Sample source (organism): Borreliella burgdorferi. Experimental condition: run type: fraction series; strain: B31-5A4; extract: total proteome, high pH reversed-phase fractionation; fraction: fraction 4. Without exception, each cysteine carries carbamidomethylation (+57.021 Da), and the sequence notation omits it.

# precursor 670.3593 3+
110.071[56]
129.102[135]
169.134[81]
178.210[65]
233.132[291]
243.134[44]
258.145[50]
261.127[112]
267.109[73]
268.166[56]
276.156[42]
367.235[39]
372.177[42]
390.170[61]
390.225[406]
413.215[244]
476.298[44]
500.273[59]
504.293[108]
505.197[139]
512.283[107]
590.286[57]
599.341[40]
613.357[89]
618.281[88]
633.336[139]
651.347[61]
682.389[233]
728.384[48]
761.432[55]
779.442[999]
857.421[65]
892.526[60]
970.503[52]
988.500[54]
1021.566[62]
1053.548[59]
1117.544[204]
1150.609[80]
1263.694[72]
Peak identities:
| m/z | ion |
|---|---|
| 276.16 | y2+ +EK |
| 413.22 | y3+ +H |
| 512.28 | y4+ +V |
| 682.39 | y6+ +GI |
| 779.44 | y7+ +P |
| 390.23 | y7++ |
| 892.53 | y8+ +I |
| 1021.57 | y9+ +E |
| 1150.61 | y10+ +E |
| 1263.69 | y11+ +L |
| 261.13 | b2+ +M(ox)L |
| 390.17 | b3+ +E |
| 505.20 | b4+ +D |
| 618.28 | b5+ +I |
| 988.50 | b8+ +KLE |
| 1117.54 | b9+ +E |
| 129.10 | y1-H2O+ |
| 258.15 | y2-H2O+ |
| 761.43 | y7-H2O+ |
| 1053.55 | b9-CH4SO+ |
| 233.13 | a2+ |
| 590.29 | a5+ |
| 243.13 | LE internal |
| 267.11 | HE internal |
| 268.17 | IPG internal |
| 367.24 | PGIV internal |
| 372.18 | LEE internal |
| 500.27 | KLEE internal |
| 504.29 | PGIVH internal |
| 633.34 | PGIVHE internal |
| 110.07 | imm H |
Ranked matches:
1) M(ox)LEDIKLEEIPGIVHEK (confidence 99%)
Molecular formula: C89H149N21O29S
Monoisotopic mass: 2008.0551 Da
Precursor error: +0.5 ppm
Share of listed intensity explained: 89%
Bond coverage: 13 of 16